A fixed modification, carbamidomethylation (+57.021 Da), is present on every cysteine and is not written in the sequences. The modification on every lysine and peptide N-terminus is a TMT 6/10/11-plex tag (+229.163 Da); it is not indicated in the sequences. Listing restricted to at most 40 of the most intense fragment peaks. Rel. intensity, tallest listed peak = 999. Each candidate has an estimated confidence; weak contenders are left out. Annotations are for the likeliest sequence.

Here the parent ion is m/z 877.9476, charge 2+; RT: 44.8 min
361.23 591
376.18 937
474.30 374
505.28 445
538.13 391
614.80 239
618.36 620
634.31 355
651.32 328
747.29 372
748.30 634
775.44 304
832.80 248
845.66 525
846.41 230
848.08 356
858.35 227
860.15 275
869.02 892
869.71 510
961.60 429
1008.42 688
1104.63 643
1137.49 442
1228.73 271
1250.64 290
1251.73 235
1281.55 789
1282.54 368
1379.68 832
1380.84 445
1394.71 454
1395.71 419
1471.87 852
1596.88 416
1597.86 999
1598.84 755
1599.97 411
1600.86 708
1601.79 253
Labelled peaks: y1+ at 376.18, y2+ at 505.28, y3+ at 618.36, y4+ at 747.29, y8+ at 1281.55, y9+ at 1394.71, b1+ at 361.23, b2+ at 474.30, b3+ at 634.31, b4+ at 748.30, b6+ at 1008.42, b7+ at 1137.49, b8+ at 1250.64, b9+ at 1379.68, y5-H2O+ at 858.35, p-H2O++ at 869.02, b8+ isotope at 1251.73, y8+ isotope at 1282.54, b9+ isotope at 1380.84, y9+ isotope at 1395.71
Proposed peptide: MICNMEELEK
Assignment confidence: confident, 99%
Modified residues: only the fixed ones
Elemental formula: C68[13C]8H129N15[15N]2O23S3
Monoisotopic mass: 1753.8818 Da
Explained intensity: 53%
Backbone bonds with an ion: 8 of 9
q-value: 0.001
Protein's organism: Homo sapiens

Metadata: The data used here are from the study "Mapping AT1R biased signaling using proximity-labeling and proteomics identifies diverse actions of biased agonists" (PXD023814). The sample is from Homo sapiens. Experimental condition: material: cells (streptavidin-enriched proximity-labeled proteins); genotype: doxycycline-inducible AT1R-APEX overexpression; extract: biotin-streptavidin enrichment; method: TMT multiplexed labeling, Orbitrap. The peptides come from proteins digested with trypsin. MS/MS fragmentation: CID. Fragment tolerance: 0.5 m/z.